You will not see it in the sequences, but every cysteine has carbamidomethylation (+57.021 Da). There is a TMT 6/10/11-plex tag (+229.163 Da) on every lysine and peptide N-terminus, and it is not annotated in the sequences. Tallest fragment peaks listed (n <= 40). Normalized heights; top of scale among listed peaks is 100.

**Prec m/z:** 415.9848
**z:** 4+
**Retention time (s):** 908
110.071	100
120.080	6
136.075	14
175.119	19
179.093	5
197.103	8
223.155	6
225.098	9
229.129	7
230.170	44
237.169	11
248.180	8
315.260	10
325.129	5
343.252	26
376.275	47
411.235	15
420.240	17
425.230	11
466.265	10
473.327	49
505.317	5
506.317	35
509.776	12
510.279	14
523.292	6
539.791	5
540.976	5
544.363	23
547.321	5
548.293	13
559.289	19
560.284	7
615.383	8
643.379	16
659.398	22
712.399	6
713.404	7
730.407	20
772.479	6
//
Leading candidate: none found

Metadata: Sample origin: Homo sapiens. Vitreous lysed with protease and phosphatase inhibitors, acetone-precipitated, trypsin-digested, TMT-labelled, high-pH RP fractionated into 9 fractions, IMAC phosphopeptide enrichment; nanoLC-MS/MS on Orbitrap Exploris 480 with FAIMS, DDA HCD. Sample details: material: vitreous humor. Digestion protease: trypsin. How were the spectra acquired? On Orbitrap Exploris 480, using HCD.